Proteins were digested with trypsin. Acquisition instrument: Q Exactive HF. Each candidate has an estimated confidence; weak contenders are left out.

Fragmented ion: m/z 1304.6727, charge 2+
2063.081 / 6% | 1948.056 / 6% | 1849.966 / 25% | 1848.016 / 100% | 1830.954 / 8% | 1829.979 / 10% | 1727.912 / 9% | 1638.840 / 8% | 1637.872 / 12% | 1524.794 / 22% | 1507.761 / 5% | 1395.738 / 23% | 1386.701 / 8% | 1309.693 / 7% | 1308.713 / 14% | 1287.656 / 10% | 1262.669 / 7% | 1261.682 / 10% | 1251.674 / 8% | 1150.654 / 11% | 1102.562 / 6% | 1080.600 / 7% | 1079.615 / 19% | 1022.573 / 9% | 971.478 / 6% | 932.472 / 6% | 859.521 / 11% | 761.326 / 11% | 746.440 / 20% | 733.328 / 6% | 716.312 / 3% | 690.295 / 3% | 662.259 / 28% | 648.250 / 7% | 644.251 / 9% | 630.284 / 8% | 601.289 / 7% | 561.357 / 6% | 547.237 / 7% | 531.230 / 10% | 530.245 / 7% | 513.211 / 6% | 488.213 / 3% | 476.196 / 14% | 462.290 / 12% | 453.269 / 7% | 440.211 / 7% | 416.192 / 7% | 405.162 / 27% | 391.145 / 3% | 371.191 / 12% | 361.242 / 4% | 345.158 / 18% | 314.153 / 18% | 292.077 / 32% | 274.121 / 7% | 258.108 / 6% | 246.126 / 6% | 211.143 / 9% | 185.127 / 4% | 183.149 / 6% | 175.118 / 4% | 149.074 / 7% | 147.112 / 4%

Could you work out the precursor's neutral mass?
2607.331 Da, the result of (m/z minus 1.00728) times 2.

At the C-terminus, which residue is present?
Lysine [K].

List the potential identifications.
{"MC[Carbamidomethyl]LAADVPLIESGTAGYLGQVTTIK": "99%"}

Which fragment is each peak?
147.112 y1, 183.149 int PL-CO, 185.127 int LA, 211.143 int PL, 246.126 int C[Carbamidomethyl]L-CO, 258.108 int AAD, 274.121 int C[Carbamidomethyl]L, 292.077 b2, 345.158 int C[Carbamidomethyl]LA, 361.242 y3, 371.191 int LAAD, 405.162 b3, 416.192 int C[Carbamidomethyl]LAA, 453.269 int PLIE, 462.290 y4, 476.196 b4, 547.237 b5, 561.357 y5, 644.251 b6-H2O, 662.259 b6, 746.440 y7, 761.326 b7, 859.521 y8, 971.478 b9, 1022.573 y9, 1079.615 y10, 1150.654 y11, 1251.674 y12, 1308.713 y13, 1395.738 y14, 1507.761 y15-NH3, 1524.794 y15, 1637.872 y16, 1829.979 y18-H2O, 1830.954 y18-NH3, 1848.016 y18

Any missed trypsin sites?
No missed sites.

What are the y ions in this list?
y1, y3, y4, y5, y7, y8, y9, y10, y11, y12, y13, y14, y15, y16 and y18.